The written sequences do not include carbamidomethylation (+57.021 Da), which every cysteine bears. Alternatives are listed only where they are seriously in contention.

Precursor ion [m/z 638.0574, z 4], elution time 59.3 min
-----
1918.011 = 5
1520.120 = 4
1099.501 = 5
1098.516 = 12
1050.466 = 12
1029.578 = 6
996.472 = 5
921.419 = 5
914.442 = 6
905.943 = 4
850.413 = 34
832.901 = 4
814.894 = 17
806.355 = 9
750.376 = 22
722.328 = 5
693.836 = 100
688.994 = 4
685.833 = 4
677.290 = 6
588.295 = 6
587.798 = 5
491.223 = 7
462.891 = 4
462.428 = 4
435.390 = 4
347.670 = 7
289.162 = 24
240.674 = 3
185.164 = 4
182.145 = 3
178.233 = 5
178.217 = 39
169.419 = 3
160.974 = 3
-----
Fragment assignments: 693.836 y12 2+, 850.413 y15 2+, 289.162 y2, 750.376 y13 2+, 814.894 y14 2+, 1050.466 b8, 491.223 y4, 914.442 y16 2+, 677.290 y6, 588.295 y10 2+ M+1, 921.419 b7, 722.328 b5, 587.798 y10 2+, 462.891 y12 3+, 905.943 y16-NH3 2+
Suggested sequence: VGCK(+114.04)YQAEIPDRLVEGESDNR, 0.90
Molecular formula: C105H169N33O39S | Matched intensity: 66% | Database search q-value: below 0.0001 | Source protein: Metastasis-associated protein MTA2 (MTA2, O94776) | Organism: Homo sapiens | Neutral mass: 2548.200 Da

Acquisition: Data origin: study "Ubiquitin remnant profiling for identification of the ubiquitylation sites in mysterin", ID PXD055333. Organism: Homo sapiens. Recorded for this sample: strain: HEK293T; material: cells; genotype: mysterin RING finger and ATPase mutant (H4014N/K2426A/K2775A) overexpression; extract: K-ε-GG ubiquitin remnant peptide enrichment. The proteins had been digested by trypsin. Fragment spectra were generated by HCD and measured on Orbitrap Fusion Lumos.